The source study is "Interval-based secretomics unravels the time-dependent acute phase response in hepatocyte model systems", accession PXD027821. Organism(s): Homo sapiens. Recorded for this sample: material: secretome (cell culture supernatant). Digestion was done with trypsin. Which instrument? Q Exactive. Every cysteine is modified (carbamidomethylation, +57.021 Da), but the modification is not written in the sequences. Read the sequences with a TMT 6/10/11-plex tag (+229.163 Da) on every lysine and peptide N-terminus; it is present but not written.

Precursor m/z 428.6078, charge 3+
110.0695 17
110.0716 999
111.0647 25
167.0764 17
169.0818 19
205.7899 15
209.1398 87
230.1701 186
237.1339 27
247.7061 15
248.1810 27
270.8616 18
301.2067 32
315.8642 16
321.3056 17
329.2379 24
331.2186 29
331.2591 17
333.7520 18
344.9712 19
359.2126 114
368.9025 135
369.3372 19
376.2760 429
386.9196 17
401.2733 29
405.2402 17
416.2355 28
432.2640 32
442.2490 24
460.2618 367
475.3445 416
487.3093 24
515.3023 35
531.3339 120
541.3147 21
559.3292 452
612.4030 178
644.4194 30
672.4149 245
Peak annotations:
110.0716 → H immonium
559.3292 → b3
376.2760 → y1
475.3445 → y2
460.2618 → b2
672.4149 → b4
230.1701 → cleaved tag
612.4030 → y3
531.3339 → a3
359.2126 → b1
209.1398 → HV-CO internal
432.2640 → a2
644.4194 → a4
331.2186 → a1
237.1339 → HV internal
442.2490 → b2-H2O
541.3147 → b3-H2O
405.2402 → b5(2+)
Best hit: ETVIHVK 99%
Monoisotopic mass: 1282.8015 Da; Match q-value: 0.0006; Order not shown by the fragments: none